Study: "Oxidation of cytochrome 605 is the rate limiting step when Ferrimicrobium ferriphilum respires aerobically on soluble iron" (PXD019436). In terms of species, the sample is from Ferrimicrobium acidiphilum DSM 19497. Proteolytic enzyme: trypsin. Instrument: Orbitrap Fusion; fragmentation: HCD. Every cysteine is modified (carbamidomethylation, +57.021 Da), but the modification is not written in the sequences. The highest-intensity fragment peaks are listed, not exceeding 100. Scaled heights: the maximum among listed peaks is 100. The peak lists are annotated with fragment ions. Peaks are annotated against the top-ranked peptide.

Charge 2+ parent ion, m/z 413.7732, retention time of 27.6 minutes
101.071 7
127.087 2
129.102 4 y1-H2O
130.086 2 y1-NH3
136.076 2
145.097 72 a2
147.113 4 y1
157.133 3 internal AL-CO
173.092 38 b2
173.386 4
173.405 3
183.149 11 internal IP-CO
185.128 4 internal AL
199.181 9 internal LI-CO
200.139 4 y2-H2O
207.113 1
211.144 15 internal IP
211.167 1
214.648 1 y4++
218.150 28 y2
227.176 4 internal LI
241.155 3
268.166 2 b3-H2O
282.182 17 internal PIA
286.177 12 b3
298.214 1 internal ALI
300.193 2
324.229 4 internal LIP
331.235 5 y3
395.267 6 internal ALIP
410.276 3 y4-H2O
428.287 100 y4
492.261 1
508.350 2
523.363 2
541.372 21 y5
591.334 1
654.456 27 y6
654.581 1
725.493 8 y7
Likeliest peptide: TALIPIAK
Reliability: 0.99
Elemental formula: C39H71N9O10
Backbone bonds with an ion: 7 of 7
Source protein: Nickel-binding periplasmic protein (nikA, A0A0D8FT76)
Location: 496-503
Taxon: Ferrimicrobium acidiphilum
Stretches of unproven order: none